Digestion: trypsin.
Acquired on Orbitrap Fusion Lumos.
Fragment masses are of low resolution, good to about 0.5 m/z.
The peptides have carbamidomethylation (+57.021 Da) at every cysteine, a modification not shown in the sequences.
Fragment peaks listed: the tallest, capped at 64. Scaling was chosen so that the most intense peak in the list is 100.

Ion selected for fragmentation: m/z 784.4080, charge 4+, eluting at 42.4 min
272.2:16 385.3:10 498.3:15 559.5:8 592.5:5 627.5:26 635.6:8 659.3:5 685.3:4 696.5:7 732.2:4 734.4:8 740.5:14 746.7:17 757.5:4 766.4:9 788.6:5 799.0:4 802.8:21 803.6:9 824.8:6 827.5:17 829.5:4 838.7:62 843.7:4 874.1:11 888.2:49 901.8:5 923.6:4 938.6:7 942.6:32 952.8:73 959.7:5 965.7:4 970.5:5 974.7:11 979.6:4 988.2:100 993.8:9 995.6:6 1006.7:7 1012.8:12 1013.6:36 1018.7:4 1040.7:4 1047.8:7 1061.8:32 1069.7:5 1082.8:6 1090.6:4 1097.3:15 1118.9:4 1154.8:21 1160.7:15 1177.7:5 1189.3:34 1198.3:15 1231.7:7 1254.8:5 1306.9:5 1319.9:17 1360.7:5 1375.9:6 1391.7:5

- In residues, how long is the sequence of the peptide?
  The peptide is 28 residues long.

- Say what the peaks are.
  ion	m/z
y2	272.2
y4	498.3
y5	627.5
y6	740.5
y7	827.5
y8	942.6
y9	1013.6
y10	1160.7
y11	1231.7
y12	1360.7
b6	734.4
b13²⁺	746.7
b14²⁺	802.8
b15²⁺	838.7
b16²⁺	888.2
b17²⁺	952.8
b18²⁺	988.2
b19²⁺	1061.8
b20²⁺	1097.3
b21²⁺	1154.8
b22²⁺	1198.3
b23²⁺	1254.8
y9-H2O	995.6
b15-H2O²⁺	829.5
b22-H2O²⁺	1189.3
y3 or b3	385.3

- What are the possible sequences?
  LRDYADTVSGREQLAVEAFADSLELIPR (prob. 99%)